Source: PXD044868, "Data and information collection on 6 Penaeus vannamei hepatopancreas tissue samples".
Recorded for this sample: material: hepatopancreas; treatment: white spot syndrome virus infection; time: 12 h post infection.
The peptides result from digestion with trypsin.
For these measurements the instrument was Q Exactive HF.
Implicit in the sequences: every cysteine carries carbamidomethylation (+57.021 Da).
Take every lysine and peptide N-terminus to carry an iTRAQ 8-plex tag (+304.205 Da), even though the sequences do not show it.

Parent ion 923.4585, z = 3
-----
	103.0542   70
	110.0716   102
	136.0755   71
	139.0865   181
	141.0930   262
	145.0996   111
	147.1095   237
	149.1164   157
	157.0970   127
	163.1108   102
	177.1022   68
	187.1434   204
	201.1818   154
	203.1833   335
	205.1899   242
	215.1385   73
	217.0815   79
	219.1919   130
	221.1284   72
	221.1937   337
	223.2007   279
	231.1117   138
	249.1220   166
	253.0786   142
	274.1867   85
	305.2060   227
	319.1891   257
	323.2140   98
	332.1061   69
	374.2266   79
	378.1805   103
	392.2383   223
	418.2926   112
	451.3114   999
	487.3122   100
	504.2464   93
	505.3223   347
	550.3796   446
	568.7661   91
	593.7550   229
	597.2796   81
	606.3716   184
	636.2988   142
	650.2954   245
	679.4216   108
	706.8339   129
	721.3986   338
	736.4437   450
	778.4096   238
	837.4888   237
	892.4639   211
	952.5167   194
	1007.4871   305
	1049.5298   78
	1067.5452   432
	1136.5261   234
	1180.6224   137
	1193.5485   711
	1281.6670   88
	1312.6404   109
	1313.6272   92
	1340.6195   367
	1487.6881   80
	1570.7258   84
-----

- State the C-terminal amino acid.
  Lysine, symbol K.

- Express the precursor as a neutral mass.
  2767.354 Da = 3 × (m/z − 1.00728).

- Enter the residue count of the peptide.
  Residue count: 20.

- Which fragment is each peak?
  187.1434,internal IT-CO
215.1385,internal IT
217.0815,internal TD
221.1284,internal FT-CO
231.1117,internal FT-H2O
249.1220,internal FT
332.1061,internal DDT
392.2383,b1
451.3114,y1
487.3122,b2-H2O
505.3223,b2
550.3796,y2
606.3716,b3
679.4216,y3
721.3986,b4
736.4437,y4
778.4096,b5
837.4888,y5
892.4639,b6
952.5167,y6
1007.4871,b7
1049.5298,y7-H2O
1067.5452,y7
1136.5261,b8
1180.6224,y8
1193.5485,b9
1281.6670,y9
1340.6195,b10
1487.6881,b11
1570.7258,b12-H2O

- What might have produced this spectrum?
  - SITDGNDEGFFTIDDTGEVK, 99%

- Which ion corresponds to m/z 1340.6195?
  What appears at m/z 1340.6195 is b10, namely the first 10 residues (SITDGNDEGF), charge 1+.

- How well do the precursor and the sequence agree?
  Theory gives m/z 923.4623; the error is then -4.1 ppm.